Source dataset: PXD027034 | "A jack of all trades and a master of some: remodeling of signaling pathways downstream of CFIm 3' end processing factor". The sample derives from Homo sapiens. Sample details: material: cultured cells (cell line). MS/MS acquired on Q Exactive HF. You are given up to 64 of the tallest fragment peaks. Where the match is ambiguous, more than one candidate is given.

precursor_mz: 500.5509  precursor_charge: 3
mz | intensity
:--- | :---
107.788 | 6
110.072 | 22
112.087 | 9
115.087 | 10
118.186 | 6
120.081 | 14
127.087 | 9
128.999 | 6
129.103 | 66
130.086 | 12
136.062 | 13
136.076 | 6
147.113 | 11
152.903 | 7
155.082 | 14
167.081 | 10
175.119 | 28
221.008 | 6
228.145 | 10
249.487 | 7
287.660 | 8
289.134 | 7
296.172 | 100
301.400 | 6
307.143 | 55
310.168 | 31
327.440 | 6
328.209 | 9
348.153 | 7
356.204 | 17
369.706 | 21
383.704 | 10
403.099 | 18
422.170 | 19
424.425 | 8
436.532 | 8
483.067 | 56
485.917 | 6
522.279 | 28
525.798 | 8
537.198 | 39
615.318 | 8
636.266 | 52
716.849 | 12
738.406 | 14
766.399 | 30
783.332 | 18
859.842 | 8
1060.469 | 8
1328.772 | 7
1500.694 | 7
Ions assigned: [(147.113, "y1 +K"), (307.143, "y2 +C[+57.0215]"), (422.170, "y3 +D"), (537.198, "y4 +D"), (636.266, "y5 +V"), (783.332, "y6 +F"), (228.145, "b2 +AR"), (356.204, "b3 +Q"), (129.103, "y1-H2O"), (130.086, "y1-NH3"), (289.134, "y2-H2O"), (522.279, "b5-H3PO4"), (310.168, "b6-H3PO4++"), (766.399, "b7-H3PO4"), (383.704, "b7-H3PO4++"), (1060.469, "b9-H2O"), (328.209, "a3"), (112.087, "imm R-NH3"), (120.081, "imm F")]
Best candidate: ARQPS[+79.9663]PFVDDC[+57.0215]K
Confidence in the match: firm, 99%
Calculated monoisotopic mass: 1498.6276 Da
Share of listed intensity explained: 49%
Source protein: RNA-binding protein 20 (RBM20, Q5T481)
Neutral mass: 1498.631 Da
Order not fixed by the main ion series: A1-R2, P4-P6